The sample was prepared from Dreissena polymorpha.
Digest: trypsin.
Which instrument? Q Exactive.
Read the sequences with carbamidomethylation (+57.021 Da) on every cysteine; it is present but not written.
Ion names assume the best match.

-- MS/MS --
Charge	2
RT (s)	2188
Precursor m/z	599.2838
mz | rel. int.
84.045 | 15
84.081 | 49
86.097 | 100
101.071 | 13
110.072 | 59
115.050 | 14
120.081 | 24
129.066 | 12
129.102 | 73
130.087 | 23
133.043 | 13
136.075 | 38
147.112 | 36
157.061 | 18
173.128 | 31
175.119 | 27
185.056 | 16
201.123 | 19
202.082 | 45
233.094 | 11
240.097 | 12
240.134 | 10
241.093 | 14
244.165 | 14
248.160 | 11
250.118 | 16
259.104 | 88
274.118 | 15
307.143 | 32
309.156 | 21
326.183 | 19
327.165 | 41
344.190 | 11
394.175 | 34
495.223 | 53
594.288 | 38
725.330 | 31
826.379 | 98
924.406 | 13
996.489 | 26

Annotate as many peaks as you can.
y1 +K	147.112
y2 +C	307.143
y3 +S	394.175
y4 +T	495.223
y5 +V	594.288
y6 +M	725.330
y7 +T	826.379
y9 +GI	996.489
b2 +SN	202.082
b3 +G	259.104
y1-H2O	129.102
y1-NH3	130.087
b2-NH3	185.056
b3-H2O	241.093
internal VT-CO	173.128
internal VT	201.123
internal TM	233.094
imm. K-NH3	84.081
imm. L/I	86.097
imm. C(cam)	133.043

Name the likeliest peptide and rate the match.
SNGITMVTSCK
Estimated probability: 0.99
Alternative assignments: none close